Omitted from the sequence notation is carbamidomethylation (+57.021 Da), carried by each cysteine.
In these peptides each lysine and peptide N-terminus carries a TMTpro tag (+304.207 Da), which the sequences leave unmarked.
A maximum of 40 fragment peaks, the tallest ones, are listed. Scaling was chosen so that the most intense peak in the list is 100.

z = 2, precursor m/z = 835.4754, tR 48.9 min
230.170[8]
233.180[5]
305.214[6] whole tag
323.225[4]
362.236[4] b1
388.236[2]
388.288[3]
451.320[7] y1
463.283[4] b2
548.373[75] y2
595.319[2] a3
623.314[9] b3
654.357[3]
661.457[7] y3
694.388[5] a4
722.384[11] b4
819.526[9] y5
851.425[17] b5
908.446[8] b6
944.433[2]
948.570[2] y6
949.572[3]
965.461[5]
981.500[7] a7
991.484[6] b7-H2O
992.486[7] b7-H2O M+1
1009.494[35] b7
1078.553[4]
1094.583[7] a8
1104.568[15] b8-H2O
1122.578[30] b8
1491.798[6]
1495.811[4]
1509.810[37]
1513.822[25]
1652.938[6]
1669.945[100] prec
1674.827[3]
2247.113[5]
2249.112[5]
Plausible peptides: {"GTCVEGTIPK": 0.99}
Modified residues: only the fixed ones
Calculated mass: 1668.9366 Da
Share of listed intensity explained: 74%
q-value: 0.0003

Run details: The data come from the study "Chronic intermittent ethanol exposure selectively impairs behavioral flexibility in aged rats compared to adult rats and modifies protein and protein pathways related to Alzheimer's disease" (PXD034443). Biological source: Rattus norvegicus. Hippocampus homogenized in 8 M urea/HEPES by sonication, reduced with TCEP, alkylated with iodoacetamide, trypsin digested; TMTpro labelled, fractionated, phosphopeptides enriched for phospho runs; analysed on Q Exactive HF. Sample details: material: hippocampus; time: aged (70 weeks old at start); tmt mix: ethanol gavage and water gavage rats; fraction: 2. The sample was digested using trypsin. MS instrument: Q Exactive HF.